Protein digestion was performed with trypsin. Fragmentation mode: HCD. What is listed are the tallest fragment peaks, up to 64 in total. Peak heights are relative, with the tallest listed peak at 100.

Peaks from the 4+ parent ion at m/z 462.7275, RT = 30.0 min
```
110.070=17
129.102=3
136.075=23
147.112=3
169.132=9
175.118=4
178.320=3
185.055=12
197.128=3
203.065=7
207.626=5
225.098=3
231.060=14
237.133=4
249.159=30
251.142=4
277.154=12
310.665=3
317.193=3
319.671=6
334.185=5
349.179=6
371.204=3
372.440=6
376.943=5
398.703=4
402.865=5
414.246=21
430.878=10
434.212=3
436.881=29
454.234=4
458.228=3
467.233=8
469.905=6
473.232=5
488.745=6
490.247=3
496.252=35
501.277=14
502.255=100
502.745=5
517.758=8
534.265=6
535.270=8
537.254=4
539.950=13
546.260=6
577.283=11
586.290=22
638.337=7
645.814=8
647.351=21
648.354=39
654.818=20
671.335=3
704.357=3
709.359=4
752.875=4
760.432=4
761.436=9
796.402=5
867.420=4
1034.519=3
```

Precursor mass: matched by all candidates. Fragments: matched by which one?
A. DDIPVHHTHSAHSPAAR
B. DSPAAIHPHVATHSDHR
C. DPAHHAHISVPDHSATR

Option A. Matching the b and y ions to the spectrum gives 23 for A, 2 for B and 1 for C.

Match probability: 99%
What each peak is:
502.255  y(14)(3+)
436.881  y(12)(3+)
586.290  y(11)(2+)
414.246  y(4)
654.818  y(12)(2+)
110.070  imm(H)
231.060  b(2)
501.277  y(5)
539.950  y(15)(3+)
577.283  y(11)-H2O(2+)
169.132  int. PV-CO
517.758  y(10)(2+)
467.233  y(9)(2+)
645.814  y(12)-H2O(2+)
203.065  a(2)
638.337  y(6)
319.671  y(6)(2+)
469.905  y(13)(3+)
334.185  int. PVH
796.402  y(8)
376.943  y(14)(4+)
207.626  y(4)(2+)
175.118  y(1)
398.703  y(8)(2+)
237.133  y(7)(3+)
752.875  y(14)(2+)
251.142  y(5)(2+)
317.193  y(3)
197.128  int. PV
1034.519  y(10)
225.098  int. HS
310.665  y(6)-H2O(2+)
704.357  y(13)(2+)